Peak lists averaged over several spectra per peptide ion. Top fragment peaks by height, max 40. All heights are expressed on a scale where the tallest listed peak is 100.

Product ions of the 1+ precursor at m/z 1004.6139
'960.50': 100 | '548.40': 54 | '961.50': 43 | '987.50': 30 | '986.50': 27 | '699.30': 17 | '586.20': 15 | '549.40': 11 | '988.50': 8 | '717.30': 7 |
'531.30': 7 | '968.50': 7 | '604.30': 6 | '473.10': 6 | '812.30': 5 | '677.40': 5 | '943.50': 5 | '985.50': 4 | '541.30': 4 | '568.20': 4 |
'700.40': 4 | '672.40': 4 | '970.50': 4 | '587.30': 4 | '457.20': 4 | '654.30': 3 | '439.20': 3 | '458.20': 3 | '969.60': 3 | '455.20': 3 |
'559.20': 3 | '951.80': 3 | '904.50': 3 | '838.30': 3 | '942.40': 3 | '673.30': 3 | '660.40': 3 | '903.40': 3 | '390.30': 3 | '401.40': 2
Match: TLIEFLLR
Probability: 99%
Modifications: none
Chemical formula: C48H81N11O12
Calculated mass: 1003.6066 Da
Matched intensity: 39%
Protein match: Cytosol aminopeptidase (Lap3, Q68FS4)
Position in protein: 506-513
Taxon: Rattus norvegicus
Stretches of unproven order: T1-E4, F5-R8
Assigned peaks: b4-H2O = 439.20, y4 = 548.40, y4 isotope = 549.40, b5-H2O = 586.20, b5-H2O isotope = 587.30, b6-H2O = 699.30, b6-H2O isotope = 700.40, prec-H2O = 986.50, prec-NH3 = 987.50

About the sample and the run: The sample material stems from Rattus norvegicus. Fragmentation | CID. Low-resolution MS/MS; allow 0.5 m/z on fragment masses.